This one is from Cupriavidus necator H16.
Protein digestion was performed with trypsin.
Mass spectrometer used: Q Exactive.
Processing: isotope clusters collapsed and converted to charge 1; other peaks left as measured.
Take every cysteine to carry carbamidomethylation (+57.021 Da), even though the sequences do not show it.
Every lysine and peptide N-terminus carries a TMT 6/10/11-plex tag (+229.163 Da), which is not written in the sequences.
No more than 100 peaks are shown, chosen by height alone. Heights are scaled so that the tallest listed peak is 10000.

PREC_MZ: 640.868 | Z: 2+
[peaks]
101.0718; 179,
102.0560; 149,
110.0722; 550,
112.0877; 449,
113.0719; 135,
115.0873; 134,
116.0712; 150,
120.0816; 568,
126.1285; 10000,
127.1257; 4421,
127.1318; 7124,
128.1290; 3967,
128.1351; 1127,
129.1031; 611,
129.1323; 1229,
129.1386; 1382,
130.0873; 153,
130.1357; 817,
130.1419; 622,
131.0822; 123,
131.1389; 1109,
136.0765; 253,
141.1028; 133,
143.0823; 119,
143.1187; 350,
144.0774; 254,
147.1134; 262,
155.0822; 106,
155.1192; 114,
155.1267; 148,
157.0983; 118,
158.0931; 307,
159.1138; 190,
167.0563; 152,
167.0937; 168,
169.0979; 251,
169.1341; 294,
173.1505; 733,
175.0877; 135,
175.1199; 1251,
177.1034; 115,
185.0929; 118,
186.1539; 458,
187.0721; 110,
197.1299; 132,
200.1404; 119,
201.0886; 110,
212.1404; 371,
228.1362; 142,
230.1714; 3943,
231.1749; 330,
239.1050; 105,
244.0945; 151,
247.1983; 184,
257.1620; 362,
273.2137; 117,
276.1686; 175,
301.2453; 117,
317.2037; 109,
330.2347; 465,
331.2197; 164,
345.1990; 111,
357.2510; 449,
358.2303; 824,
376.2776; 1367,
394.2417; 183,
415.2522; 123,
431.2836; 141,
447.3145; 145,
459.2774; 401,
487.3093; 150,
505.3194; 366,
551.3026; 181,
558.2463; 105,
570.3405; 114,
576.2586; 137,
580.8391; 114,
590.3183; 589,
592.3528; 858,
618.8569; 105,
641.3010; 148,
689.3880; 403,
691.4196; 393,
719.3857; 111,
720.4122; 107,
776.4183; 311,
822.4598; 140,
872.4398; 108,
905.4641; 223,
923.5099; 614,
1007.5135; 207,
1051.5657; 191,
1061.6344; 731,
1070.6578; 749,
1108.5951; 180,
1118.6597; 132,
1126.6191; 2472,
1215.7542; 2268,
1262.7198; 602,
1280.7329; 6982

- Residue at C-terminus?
  Lysine, symbol K.

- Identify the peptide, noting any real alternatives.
  QTMVSEK
ID confidence: confident

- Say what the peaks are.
  101.0718: imm. Q | 102.0560: imm. E | 126.1285: tag reporter | 127.1257: tag reporter | 127.1318: tag reporter | 128.1290: tag reporter | 128.1351: tag reporter | 129.1323: tag reporter | 129.1386: tag reporter | 130.1357: tag reporter | 130.1419: tag reporter | 131.1389: tag reporter | 230.1714: intact tag | 231.1749: intact tag isotope | 330.2347: a1 | 358.2303: b1 | 376.2776: y1 | 431.2836: a2 | 459.2774: b2 | 487.3093: y2-18 | 505.3194: y2 | 590.3183: b3 | 592.3528: y3 | 689.3880: b4 | 691.4196: y4 | 776.4183: b5 | 822.4598: y5 | 905.4641: b6 | 923.5099: y6 | 1280.7329: precursor